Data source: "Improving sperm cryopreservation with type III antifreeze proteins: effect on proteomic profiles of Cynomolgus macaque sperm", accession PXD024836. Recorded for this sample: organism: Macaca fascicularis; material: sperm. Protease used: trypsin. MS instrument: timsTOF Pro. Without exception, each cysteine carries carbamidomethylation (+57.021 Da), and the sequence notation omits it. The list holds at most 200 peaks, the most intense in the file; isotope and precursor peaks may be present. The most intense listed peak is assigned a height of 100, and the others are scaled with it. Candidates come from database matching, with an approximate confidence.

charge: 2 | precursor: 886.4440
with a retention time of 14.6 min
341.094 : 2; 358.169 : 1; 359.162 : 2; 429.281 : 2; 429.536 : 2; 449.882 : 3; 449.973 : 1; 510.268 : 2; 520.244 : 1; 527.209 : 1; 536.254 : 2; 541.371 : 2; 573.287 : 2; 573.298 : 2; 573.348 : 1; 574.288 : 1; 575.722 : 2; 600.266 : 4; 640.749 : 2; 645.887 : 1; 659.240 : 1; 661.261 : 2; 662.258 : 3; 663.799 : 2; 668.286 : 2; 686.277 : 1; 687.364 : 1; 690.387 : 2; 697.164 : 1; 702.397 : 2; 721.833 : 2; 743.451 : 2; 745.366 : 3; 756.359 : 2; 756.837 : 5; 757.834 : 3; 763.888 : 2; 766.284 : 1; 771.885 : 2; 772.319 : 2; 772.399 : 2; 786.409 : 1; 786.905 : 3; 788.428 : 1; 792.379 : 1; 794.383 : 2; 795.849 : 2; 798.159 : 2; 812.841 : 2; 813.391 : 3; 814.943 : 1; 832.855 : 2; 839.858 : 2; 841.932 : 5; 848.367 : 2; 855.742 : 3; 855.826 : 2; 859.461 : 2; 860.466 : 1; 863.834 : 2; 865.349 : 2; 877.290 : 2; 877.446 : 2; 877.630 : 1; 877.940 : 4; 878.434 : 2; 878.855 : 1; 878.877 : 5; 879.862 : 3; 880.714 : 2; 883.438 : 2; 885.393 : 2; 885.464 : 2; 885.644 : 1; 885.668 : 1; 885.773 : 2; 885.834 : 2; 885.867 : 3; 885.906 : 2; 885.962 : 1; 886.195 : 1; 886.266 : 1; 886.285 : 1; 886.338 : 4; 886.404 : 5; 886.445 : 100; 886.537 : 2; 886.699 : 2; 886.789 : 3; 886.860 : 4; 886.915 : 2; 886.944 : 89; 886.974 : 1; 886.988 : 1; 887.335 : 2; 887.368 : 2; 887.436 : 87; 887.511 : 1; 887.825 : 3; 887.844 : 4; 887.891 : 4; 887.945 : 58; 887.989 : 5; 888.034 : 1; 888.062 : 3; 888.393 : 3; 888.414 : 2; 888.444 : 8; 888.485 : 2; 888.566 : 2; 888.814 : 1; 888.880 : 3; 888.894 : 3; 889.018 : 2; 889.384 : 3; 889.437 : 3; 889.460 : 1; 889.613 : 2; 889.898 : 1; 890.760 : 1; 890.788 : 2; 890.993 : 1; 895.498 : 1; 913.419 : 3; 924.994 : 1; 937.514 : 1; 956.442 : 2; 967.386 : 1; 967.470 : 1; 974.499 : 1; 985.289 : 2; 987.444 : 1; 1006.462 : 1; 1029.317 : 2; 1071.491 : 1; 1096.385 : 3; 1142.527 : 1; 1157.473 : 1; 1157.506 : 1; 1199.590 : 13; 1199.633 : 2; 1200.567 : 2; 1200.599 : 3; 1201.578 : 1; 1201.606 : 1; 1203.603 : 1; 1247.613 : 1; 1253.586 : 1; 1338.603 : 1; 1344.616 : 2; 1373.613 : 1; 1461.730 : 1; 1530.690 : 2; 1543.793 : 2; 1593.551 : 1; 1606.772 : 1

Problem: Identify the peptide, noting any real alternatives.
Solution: TQQSKPQDASCLPALK
Certainty: firm, 99%

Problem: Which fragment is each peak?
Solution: 886.45 prec²⁺ | 1199.59 y11 | 877.94 prec-NH3²⁺ | 913.42 b8 | 1200.60 y11 13C | 813.39 b15²⁺ | 663.80 b12-H2O²⁺ | 771.89 y14²⁺ | 536.25 b10²⁺ | 878.43 prec-NH3²⁺ 13C | 859.46 y8 | 877.45 prec-H2O²⁺ | 1344.62 b12 | 541.37 y5 | 573.30 b5 | 358.17 b3 | 1071.49 b10 | 788.43 y7 | 974.50 y9 | 860.47 y8 13C | 1201.61 y11 13C2

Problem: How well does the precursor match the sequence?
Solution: Using the theoretical m/z of 886.4540, one obtains an error of -11.3 ppm.

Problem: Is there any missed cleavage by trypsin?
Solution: Missed cleavages: none.

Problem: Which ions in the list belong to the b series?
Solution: b3, b5, b8, b10, b12 and b15.

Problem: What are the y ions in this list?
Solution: y5, y7, y8, y9, y11 and y14.